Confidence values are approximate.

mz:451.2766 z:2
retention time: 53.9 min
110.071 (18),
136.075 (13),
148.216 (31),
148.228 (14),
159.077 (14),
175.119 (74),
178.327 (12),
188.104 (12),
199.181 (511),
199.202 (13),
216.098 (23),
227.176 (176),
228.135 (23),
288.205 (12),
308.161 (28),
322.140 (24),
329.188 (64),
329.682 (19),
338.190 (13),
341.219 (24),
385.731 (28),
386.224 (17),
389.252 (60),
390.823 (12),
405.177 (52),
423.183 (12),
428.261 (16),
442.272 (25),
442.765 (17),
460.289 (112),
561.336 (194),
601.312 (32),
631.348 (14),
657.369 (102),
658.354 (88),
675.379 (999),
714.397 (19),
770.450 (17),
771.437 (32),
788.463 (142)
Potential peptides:
1. LLNTATLR (99%)
PTMs: none | Chemical formula: C39H72N12O12 | Calculated monoisotopic mass: 900.5393 Da | Precursor mass error: -0.7 ppm | Matched intensity: 89% | Backbone bonds with an ion: 7 of 7 | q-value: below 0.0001 | Neutral mass: 900.539 Da | Cleavage: one end was not made by the enzyme
Explained peaks:
y1: 175.119
int(NT-CO): 188.104
a2: 199.181
int(NT): 216.098
b2: 227.176
int(LN): 228.135
y2: 288.205
y6-H2O 2+: 329.188
y6-NH3 2+: 329.682
y6 2+: 338.190
b3: 341.219
y7-H2O 2+: 385.731
y7-NH3 2+: 386.224
y3: 389.252
prec-NH3 2+: 442.765
y4: 460.289
y5: 561.336
y6-H2O: 657.369
y6-NH3: 658.354
y6: 675.379
y7-H2O: 770.450
y7-NH3: 771.437
y7: 788.463

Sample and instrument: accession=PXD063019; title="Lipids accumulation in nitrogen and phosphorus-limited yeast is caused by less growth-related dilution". Species in the dataset: Yarrowia lipolytica and Rhodotorula toruloides. Conditions of this sample: strain: IFO0880; material: cells; method: label-free data-dependent acquisition, Orbitrap Fusion Lumos. Proteins were digested with trypsin. The method of fragmentation was HCD.